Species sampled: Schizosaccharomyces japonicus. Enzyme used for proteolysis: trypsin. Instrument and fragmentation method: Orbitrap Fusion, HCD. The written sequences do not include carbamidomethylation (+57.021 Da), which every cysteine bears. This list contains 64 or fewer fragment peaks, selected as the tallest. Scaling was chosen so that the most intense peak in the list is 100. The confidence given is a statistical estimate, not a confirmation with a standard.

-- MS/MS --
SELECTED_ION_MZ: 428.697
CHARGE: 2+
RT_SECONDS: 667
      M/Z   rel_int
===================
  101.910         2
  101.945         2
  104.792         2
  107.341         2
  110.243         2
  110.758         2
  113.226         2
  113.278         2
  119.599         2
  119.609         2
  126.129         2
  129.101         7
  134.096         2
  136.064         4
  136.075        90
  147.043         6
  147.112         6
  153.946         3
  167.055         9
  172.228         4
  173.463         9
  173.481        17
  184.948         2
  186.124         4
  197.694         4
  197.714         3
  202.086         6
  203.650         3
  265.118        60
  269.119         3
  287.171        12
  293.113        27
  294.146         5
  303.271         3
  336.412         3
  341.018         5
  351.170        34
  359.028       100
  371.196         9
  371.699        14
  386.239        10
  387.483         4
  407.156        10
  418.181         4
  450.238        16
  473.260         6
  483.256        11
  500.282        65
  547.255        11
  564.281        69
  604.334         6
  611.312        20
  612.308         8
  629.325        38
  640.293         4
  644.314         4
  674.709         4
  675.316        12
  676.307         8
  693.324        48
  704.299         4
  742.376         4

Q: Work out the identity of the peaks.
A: 147.11 is y1, 294.15 is y2, 351.17 is y3, 450.24 is y4, 564.28 is y5, 693.32 is y6, 293.11 is b2, 407.16 is b3, 129.10 is y1-H2O, 287.17 is y3-CH4SO, 386.24 is y4-CH4SO, 500.28 is y5-CH4SO, 547.26 is y5-NH3, 629.33 is y6-CH4SO, 675.32 is y6-H2O, 265.12 is a2, 136.08 is imm(Y)

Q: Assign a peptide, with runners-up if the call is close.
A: YENVGM(ox)K
Chance of being right: 99%

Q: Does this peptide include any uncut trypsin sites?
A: No missed cleavages.

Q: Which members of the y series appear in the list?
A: y1, y2, y3, y4, y5 and y6.